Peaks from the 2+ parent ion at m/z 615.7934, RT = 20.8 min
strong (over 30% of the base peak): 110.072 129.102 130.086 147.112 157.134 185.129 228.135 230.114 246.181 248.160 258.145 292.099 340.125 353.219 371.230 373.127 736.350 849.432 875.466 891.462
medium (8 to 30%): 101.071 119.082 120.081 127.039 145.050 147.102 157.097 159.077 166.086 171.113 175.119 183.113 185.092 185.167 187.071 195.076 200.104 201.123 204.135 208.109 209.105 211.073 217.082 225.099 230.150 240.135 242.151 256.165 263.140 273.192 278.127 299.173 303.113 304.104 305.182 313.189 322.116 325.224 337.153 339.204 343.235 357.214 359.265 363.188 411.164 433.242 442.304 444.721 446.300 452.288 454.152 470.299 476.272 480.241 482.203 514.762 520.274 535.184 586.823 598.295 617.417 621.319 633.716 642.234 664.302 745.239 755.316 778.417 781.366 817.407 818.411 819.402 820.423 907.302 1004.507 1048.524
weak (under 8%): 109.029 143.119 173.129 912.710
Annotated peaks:
147.112  y1 +K
248.160  y2 +T
363.188  y3 +D
476.272  y4 +L
820.423  y7 +AC(cam)L
891.462  y8 +A
514.762  y9 2+ +H
340.125  b3 +DSH
411.164  b4 +A
482.203  b5 +A
642.234  b6 +C(cam)
755.316  b7 +L
129.102  y1-H2O
130.086  y1-NH3
230.150  y2-H2O
322.116  b3-H2O
303.113  int AAC(cam)
110.072  imm(H)
Putative peptide: DSHAAC(cam)LLDTK
Confidence in the match: confident, 99%
Runners-up: none found
Mods: carbamidomethylation on C6; Molecular formula: C50H83N15O19S; Monoisotopic mass: 1229.5710 Da; Matched intensity: 28%; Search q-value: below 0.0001; Source protein: Pyruvate kinase (CHLRE_05g234700v5, A0A2K3DST4); Observed mass: 1229.572 Da

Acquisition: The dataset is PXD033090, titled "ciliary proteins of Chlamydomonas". The biological source of the sample is Chlamydomonas reinhardtii. Sample details: strain: 21gr (CC-1690, mt+); genotype: wild type; material: cilia. Cleaved with trypsin. The spectra come from Q Exactive HF, and fragmentation was by HCD.